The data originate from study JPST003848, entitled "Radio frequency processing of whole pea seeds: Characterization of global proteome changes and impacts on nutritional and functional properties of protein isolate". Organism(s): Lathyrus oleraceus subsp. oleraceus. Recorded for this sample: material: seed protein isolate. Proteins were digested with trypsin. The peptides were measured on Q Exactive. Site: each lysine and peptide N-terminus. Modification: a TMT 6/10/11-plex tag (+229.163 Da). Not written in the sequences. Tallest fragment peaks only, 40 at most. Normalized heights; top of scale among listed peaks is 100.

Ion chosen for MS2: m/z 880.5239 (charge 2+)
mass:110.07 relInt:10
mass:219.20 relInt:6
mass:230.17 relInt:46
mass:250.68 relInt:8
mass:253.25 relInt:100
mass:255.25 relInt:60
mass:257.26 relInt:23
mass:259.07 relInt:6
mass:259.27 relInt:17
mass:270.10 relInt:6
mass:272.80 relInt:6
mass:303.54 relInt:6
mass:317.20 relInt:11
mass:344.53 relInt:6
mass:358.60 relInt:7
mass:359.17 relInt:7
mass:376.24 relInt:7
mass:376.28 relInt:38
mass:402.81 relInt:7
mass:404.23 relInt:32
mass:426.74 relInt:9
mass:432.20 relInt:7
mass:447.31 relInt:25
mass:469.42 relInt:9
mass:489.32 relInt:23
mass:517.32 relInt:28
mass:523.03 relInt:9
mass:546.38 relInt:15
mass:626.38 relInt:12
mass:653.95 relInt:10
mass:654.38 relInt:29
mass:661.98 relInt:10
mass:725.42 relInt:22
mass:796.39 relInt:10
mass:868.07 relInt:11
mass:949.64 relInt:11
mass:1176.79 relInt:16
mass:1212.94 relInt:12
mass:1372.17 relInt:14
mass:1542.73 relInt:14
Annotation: 376.28: y1 +K, 447.31: y2 +A, 546.38: y3 +V, 317.20: b1 +S, 404.23: b2 +S, 517.32: b3 +L, 654.38: b4 +H, 725.42: b5 +A, 376.24: a2, 489.32: a3, 626.38: a4, 110.07: immonium H, 230.17: whole tag
Best hit: SSLHAFQTIVAK [confident]
Calculated mass: 1759.0398 Da; Matched intensity: 42%; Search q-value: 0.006; Taxon: Pisum sativum; Order not shown by the fragments: F6-I9